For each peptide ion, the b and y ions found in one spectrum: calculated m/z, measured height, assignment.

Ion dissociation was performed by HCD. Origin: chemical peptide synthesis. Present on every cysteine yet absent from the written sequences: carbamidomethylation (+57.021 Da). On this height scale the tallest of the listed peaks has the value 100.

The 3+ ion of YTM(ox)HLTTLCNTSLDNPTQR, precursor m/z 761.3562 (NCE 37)
175.1190 30 y1
265.1183 4 b2
303.1775 8 y2
404.2252 9 y3
412.1537 3 b3
501.2780 72 y4
549.2126 14 b4
615.3209 100 y5
662.2966 24 b5
730.3478 63 y6
763.3444 10 b6
843.4319 33 y7
864.3920 14 b7
930.4639 48 y8
977.4761 13 b8
1031.5116 15 y9
1145.5546 11 y10
1305.5852 4 y11

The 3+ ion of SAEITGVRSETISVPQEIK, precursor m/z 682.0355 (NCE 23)
147.1128 2 y1
159.0764 20 b2
260.1969 1 y2
288.1190 40 b3
307.6790 6 y5++
401.2031 15 b4
502.2508 8 b5
515.7618 3 b10++
559.2722 1 b6
566.2856 7 b11++
614.3508 50 y5
622.8277 4 b12++
658.3406 3 b7
666.3437 5 b13++
693.8830 8 y12++
713.4192 7 y6
715.8779 1 b14++
743.4172 6 y13++
771.9279 42 y14++
800.4512 30 y7
822.4518 100 y15++
878.9938 40 y16++
913.5353 5 y8
943.5151 28 y17++
1014.5830 4 y9
1030.5164 3 b10
1131.5641 6 b11
1430.7485 1 b14

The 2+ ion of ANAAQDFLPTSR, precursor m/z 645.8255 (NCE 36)
175.1190 14 y1
186.0873 89 b2
257.1244 80 b3
262.1510 5 y2
363.1987 5 y3
456.2201 1 b5
460.2514 100 y4
571.2471 1 b6
573.3355 31 y5
720.4039 64 y6
835.4308 65 y7
928.4523 2 b9
963.4894 56 y8
1034.5265 35 y9
1105.5636 17 y10

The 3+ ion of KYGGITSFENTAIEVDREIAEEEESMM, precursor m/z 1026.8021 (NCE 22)
150.0583 4 y1
281.0988 19 y2
368.1308 5 y3
497.1734 10 y4
755.2586 12 y6
805.9067 4 b15++
884.3012 4 y7
955.3383 13 y8
1005.9920 4 b18++
1062.5341 100 b19++
1098.0526 62 b20++
1162.5739 69 b21++
1227.0952 40 b22++
1291.6165 21 b23++
1356.1378 24 b24++
1399.6538 29 b25++

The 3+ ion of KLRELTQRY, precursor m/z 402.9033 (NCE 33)
182.0812 2 y1
264.1686 1 b4++
284.1479 1 y4++
320.7107 1 b5++
338.1823 3 y2
371.2345 4 b6++
435.2638 1 b7++
466.2408 12 y3
483.2618 10 y7++
513.3143 1 b8++
527.3300 1 b4
539.8038 100 y8++
567.2885 15 y4
640.4141 1 b5
680.3726 5 y5
809.4152 6 y6

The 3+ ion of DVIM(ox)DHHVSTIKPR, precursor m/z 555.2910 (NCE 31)
175.1190 57 y1
215.1026 50 b2
272.1717 25 y2
307.7029 3 y5++
328.1867 5 b3
351.2189 7 y6++
400.2667 13 y3
400.7531 4 y7++
469.2825 20 y8++
513.3508 11 y4
537.8120 42 y9++
576.2611 4 b10++
595.3254 29 y10++
614.3984 20 y5
668.8431 73 y11++
701.4304 66 y6
725.3852 100 y12++
800.4988 23 y7
864.3669 5 b7
937.5578 20 y8

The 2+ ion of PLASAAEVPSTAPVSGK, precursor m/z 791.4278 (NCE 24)
147.1128 3 y1
204.1343 4 y2
211.1441 16 b2
282.1812 17 b3
291.1663 5 y3
369.2133 10 b4
422.2322 10 y9++
440.2504 14 b5
487.2875 21 y5
511.2875 13 b6
558.3246 4 y6
640.3301 25 b7
739.3985 51 b8
746.4043 3 y8
843.4570 100 y9
942.5255 20 y10
1071.5681 18 y11
1095.5681 6 b12
1142.6052 21 y12
1213.6423 6 y13
1300.6743 9 y14
1371.7114 11 y15

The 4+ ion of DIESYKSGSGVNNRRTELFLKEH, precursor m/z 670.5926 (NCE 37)
156.0768 100 y1
229.1183 21 b2
285.1194 7 y2
358.1609 8 b3
413.2143 3 y3
445.1929 3 b4
619.6624 1 y16+++
648.6730 9 y17+++
691.3714 9 y18+++
745.7258 5 y19+++
774.7365 9 y20+++
817.7507 4 y21+++
928.9899 4 y16++
972.5059 14 y17++
1036.5535 3 y18++